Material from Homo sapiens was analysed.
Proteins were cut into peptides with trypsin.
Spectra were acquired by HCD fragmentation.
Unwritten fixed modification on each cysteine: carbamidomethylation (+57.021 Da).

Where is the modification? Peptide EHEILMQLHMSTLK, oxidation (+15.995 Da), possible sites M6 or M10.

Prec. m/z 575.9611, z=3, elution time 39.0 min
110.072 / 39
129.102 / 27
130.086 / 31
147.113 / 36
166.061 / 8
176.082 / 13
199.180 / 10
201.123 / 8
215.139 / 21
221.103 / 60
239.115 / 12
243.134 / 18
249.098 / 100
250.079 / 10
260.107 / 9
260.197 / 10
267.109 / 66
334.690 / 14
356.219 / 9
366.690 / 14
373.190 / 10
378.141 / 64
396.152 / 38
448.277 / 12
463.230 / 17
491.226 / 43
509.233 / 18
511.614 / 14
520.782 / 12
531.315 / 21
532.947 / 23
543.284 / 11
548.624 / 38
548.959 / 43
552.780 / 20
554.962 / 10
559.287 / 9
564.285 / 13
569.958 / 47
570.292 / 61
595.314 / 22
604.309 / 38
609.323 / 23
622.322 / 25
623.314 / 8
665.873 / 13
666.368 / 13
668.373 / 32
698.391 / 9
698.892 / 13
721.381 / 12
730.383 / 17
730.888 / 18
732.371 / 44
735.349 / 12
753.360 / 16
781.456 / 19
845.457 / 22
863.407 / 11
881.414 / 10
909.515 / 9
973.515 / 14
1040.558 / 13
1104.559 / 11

M10 is the modified position, so the peptide reads EHEILMQLHM(ox)STLK. Ion(s) y5 at 595.314, y6 at 732.371 and y7 at 845.457: match for M10, no match for M6.

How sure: confident, 99%
Annotated peaks: 110.072 is immonium H | 129.102 is y1-18 | 130.086 is y1-17 | 147.113 is y1 | 215.139 is internal TL | 239.115 is a2 | 243.134 is internal EI | 249.098 is b2-18 | 260.107 is internal MQ | 260.197 is y2 | 267.109 is b2 | 334.690 is y6-64^2+ | 356.219 is internal EIL | 366.690 is y6^2+ | 373.190 is internal LMQ | 378.141 is b3-18 | 396.152 is b3 | 448.277 is y4 | 491.226 is b4-18 | 509.233 is b4 | 520.782 is y9-64^2+ | 531.315 is y5-64 | 532.947 is y13^3+ | 552.780 is y9^2+ | 569.958 is prec-18^3+ | 570.292 is prec-17^3+ | 595.314 is y5 | 604.309 is b5-18 | 609.323 is y10^2+ | 622.322 is b5 | 668.373 is y6-64 | 698.391 is y12-64^2+ | 698.892 is y12-64^2+ isotope | 721.381 is y12-18^2+ | 730.383 is y12^2+ | 730.888 is y12^2+ isotope | 732.371 is y6 | 735.349 is b6-18 | 753.360 is b6 | 781.456 is y7-64 | 845.457 is y7 | 863.407 is b7-18 | 881.414 is b7 | 909.515 is y8-64 | 973.515 is y8 | 1040.558 is y9-64 | 1104.559 is y9